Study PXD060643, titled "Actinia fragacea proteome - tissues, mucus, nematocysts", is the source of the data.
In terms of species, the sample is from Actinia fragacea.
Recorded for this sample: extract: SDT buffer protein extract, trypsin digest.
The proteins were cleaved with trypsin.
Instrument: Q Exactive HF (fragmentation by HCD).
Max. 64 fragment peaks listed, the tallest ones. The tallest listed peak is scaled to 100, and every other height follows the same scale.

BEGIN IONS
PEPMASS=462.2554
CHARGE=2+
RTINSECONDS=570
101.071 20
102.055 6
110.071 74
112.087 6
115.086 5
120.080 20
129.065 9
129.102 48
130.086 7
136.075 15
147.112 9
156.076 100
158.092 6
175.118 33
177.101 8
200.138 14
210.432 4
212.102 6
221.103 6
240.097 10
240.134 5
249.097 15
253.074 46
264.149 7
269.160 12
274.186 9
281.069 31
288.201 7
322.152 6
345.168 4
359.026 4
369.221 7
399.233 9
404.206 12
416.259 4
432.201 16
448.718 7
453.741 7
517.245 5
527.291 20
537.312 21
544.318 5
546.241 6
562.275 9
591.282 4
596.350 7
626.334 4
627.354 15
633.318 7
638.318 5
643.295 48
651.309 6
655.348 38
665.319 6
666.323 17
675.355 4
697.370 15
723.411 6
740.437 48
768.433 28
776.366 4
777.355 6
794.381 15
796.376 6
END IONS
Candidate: RELQQLH 0.40 or REIQQLH 0.40
Observed mass: 922.496 Da
Fragment ions (best match): 101.071 (Imm-Q) | 102.055 (Imm-E) | 110.071 (Imm-H) | 112.087 (Imm-R-NH3) | 156.076 (y1) | 264.149 (b4 2+) | 269.160 (y2) | 399.233 (b3) | 453.741 (p-NH3 2+) | 527.291 (b4) | 627.354 (a5) | 638.318 (b5-NH3) | 655.348 (b5) | 740.437 (a6) | 768.433 (b6)